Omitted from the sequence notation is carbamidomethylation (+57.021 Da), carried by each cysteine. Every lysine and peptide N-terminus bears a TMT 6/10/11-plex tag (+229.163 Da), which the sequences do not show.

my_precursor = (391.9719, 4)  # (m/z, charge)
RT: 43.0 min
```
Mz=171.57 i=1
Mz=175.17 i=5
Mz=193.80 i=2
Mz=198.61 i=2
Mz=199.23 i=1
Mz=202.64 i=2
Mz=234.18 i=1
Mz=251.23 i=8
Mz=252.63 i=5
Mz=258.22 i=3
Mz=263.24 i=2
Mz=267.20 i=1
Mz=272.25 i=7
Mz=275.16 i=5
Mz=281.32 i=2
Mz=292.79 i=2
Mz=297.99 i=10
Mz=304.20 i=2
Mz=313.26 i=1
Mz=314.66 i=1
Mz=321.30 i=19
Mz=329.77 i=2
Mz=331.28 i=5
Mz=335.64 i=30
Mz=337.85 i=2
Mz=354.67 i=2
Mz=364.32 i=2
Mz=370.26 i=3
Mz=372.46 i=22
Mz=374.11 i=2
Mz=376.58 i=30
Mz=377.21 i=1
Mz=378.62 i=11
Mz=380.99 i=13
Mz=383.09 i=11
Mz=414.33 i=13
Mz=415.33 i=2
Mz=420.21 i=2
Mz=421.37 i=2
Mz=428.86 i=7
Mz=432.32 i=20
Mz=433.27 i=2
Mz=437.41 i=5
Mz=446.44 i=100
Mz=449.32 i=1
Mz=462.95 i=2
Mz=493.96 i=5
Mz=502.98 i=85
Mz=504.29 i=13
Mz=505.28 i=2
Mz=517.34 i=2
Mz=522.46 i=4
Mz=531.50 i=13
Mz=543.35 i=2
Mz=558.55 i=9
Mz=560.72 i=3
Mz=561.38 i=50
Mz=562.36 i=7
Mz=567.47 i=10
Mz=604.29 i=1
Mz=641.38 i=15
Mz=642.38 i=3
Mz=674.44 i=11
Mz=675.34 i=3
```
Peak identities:
- 175.17: y1
- 504.29: y4
- 641.38: y5
- 321.30: y5++
- 446.44: y7++
- 297.99: y7+++
- 502.98: y8++
- 335.64: y8+++
- 567.47: y9++
- 378.62: y9+++
- 331.28: b1
- 432.32: b2
- 561.38: b3
- 674.44: b4
- 462.95: b6++
- 531.50: b7++
- 380.99: y6-H2O++
- 558.55: y9-H2O++
- 414.33: b2-H2O
- 415.33: b2-H2O isotope
- 433.27: b2 isotope
- 505.28: y4 isotope
- 562.36: b3 isotope
- 642.38: y5 isotope
- 675.34: b4 isotope
Candidate: TTEILHHLSER
Posterior probability: 0.99
PTMs: only the fixed ones | Formula: C65[13C]4H114N19[15N]O21 | Theoretical neutral mass: 1563.8572 Da | Error: +0.8 ppm | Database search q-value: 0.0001 | Protein: HAUS augmin-like complex subunit 1 (HAUS1, Q96CS2) | Position in protein: 33-43 | Protein's organism: Homo sapiens | Observed mass: 1563.858 Da | Stretches of unproven order: L5-H6, L8-E10

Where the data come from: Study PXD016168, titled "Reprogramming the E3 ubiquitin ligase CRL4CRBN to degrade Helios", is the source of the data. Derived from Homo sapiens. Experimental condition: run type: fraction series; strain: Jurkat; material: cells; health: T-cell acute lymphoblastic leukemia cell line; time: 4 hours; tmt channels: vehicle (DMSO) x3, ALV1 1 µM, ALV2 1 µM; fraction: 12. The digestion used trypsin. Note that the data were acquired on Orbitrap Fusion Lumos with CID fragmentation. Fragments were measured at unit resolution, so match them within 0.5 m/z.